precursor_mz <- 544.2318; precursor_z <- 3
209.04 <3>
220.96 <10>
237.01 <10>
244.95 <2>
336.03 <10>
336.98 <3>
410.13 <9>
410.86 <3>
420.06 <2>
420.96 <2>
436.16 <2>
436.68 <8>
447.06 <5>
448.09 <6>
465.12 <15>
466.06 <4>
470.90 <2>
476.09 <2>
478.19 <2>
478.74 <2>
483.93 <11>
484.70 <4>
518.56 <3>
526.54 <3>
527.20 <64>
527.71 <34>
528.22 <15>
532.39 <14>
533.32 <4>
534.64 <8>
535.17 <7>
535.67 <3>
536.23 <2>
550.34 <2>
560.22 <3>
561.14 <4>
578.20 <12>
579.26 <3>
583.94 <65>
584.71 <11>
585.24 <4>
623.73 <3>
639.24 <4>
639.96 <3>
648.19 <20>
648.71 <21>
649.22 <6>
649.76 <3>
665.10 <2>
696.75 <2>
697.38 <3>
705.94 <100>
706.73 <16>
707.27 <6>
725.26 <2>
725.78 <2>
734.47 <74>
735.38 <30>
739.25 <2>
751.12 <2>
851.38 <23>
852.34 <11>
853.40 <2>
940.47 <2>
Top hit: YGDEISFSCHETSR (0.99)
Modified residues: none
Chemical formula: C68H99N19O26S
Calculated mass: 1629.6729 Da
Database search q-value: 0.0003
Protein's organism: Homo sapiens
Cleavage: one end was not made by the enzyme
Matched peaks: {"410.13": "y7++", "483.93": "y8++", "527.20": "y9++", "583.94": "y10++", "648.71": "y11++", "705.94": "y12++", "734.47": "y13++", "220.96": "b2", "336.03": "b3", "465.12": "b4", "578.20": "b5", "447.06": "b4-H2O", "560.22": "b5-H2O", "466.06": "b4 M+1", "579.26": "b5 M+1"}

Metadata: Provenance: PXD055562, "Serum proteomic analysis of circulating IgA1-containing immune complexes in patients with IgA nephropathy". The biological material was derived from Homo sapiens. Protein cleavage by trypsin. The instrument used was LTQ Orbitrap Velos. Fragment masses are of low resolution, good to about 0.5 m/z.